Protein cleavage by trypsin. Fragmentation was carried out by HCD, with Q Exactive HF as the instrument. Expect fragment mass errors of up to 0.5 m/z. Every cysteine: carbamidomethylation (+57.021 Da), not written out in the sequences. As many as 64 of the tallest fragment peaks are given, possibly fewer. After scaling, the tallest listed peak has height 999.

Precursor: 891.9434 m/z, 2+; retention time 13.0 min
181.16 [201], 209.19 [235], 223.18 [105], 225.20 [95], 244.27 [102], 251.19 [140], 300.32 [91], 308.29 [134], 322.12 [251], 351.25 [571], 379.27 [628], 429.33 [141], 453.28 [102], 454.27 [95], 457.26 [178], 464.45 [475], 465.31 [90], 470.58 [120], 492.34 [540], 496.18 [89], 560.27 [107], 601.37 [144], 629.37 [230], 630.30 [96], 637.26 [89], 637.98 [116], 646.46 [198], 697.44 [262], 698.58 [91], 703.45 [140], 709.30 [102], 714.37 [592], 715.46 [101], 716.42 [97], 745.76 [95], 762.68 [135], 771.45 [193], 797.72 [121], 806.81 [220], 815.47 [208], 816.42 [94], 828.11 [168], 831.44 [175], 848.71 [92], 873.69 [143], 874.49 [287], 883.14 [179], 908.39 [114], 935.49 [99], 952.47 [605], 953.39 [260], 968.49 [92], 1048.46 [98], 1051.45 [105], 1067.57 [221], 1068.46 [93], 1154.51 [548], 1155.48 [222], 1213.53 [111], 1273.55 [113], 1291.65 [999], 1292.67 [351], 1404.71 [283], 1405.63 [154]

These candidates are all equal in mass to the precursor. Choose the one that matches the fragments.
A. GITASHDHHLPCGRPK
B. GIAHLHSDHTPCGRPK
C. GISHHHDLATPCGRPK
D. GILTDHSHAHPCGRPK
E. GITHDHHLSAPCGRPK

Option B, GIAHLHSDHTPCGRPK.

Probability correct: 99%
Fragment matches: 244.27 (y2); 351.25 (a4); 379.27 (b4); 457.26 (y4); 492.34 (b5); 601.37 (a6); 629.37 (b6); 630.30 (b6 13C); 646.46 (y11^2); 714.37 (y6); 715.46 (y6 13C); 716.42 (b7); 771.45 (y13^2); 815.47 (y7); 816.42 (y7 13C); 831.44 (b8); 883.14 (precursor-H2O^2); 935.49 (y8-NH3); 952.47 (y8); 953.39 (y8 13C); 968.49 (b9); 1051.45 (b10-H2O); 1067.57 (y9); 1068.46 (y9 13C); 1154.51 (y10); 1155.48 (y10 13C); 1291.65 (y11); 1292.67 (y11 13C); 1404.71 (y12); 1405.63 (y12 13C)